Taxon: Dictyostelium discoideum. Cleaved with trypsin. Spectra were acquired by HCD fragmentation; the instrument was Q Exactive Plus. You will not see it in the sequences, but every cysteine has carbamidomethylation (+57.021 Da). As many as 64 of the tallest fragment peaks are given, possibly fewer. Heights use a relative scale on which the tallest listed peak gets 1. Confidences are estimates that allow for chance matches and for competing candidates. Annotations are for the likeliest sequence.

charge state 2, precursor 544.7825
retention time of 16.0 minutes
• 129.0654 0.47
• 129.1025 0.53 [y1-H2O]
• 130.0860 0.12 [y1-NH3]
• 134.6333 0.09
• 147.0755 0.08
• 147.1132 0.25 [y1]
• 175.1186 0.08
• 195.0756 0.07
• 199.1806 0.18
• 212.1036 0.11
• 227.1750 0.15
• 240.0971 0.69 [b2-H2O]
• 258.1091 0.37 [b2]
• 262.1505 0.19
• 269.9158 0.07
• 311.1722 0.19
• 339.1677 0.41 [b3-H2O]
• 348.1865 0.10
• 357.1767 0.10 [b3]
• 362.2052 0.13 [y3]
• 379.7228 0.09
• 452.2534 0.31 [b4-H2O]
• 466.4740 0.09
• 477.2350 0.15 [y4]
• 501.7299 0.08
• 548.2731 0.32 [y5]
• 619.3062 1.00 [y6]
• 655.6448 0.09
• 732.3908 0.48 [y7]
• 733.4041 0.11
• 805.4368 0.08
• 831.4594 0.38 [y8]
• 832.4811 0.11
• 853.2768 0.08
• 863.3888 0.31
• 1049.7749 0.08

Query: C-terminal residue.
Lysine, K.

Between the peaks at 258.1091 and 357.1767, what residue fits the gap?
Observed 99.0676, residue mass 99.0684, matched to valine (V).

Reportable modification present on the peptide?
No, nothing to report.

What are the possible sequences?
EQVIAADSQK
Match probability: 99%

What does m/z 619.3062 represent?
The signal at m/z 619.3062 is annotated y6: the last 6 residues (AADSQK), charge 1+.

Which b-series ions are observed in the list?
b2 and b3.

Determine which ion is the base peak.
m/z: 619.3062 | Ion: y6 | Description: the last 6 residues (AADSQK), charge 1+

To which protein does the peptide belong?
Uncharacterized protein (DDB_G0275059, Q86I17), residues 25 to 34.